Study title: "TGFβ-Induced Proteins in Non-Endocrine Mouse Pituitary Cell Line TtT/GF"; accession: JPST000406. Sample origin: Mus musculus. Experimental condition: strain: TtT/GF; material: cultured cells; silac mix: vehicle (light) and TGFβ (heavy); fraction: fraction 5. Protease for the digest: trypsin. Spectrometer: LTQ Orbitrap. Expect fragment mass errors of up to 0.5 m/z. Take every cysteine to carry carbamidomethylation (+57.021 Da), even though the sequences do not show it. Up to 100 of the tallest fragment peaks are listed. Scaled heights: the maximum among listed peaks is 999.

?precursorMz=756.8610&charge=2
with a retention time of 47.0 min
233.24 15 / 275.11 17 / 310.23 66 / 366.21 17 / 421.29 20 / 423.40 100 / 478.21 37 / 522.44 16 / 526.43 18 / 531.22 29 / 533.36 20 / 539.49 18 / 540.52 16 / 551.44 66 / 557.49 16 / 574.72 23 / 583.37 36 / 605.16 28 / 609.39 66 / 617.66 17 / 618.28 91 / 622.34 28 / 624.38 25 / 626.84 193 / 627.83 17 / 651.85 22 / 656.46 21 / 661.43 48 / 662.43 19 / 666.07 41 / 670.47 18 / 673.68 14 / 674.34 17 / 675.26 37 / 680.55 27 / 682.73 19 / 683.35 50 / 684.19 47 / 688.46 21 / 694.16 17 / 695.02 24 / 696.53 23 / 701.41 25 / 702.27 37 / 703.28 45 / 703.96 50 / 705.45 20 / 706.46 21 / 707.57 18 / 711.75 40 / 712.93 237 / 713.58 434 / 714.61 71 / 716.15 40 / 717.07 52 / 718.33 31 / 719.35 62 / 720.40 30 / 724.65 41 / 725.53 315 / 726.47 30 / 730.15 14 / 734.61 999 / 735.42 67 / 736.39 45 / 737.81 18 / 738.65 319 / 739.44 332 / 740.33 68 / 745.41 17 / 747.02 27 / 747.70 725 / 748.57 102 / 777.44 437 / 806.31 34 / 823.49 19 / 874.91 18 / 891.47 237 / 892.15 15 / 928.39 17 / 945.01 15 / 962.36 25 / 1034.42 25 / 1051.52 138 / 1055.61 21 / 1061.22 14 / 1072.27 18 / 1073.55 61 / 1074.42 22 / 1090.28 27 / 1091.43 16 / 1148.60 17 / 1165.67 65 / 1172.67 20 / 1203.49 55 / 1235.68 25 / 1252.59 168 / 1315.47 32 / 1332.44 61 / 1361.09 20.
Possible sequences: {"FLSNCNPEQLER[Label:13C(6)]": "99%"}
Modified residues: a heavy SILAC label on R12
Calculated monoisotopic mass: 1511.7134 Da
Mass error: -3.9 ppm
Backbone bonds with an ion: 9 of 11
Taxon: Mus musculus
Observed mass: 1511.707 Da
Fragment ions: 310.23 y2+, 423.40 y3+, 533.36 y4-H2O+, 551.44 y4+, 583.37 y9++, 605.16 b5-NH3+, 618.28 y10-H2O++ or y10-NH3++, 622.34 b5+, 626.84 y10++, 683.35 y11++, 718.33 b6-H2O+, 719.35 b6-NH3+, 720.40 b6-NH3+ iso1, 747.70 prec-H2O++, 777.44 y6+, 891.47 y7+, 962.36 b8+, 1034.42 y8-NH3+, 1051.52 y8+, 1073.55 b9-NH3+, 1074.42 b9-NH3+ iso1, 1165.67 y9+, 1203.49 b10+, 1252.59 y10+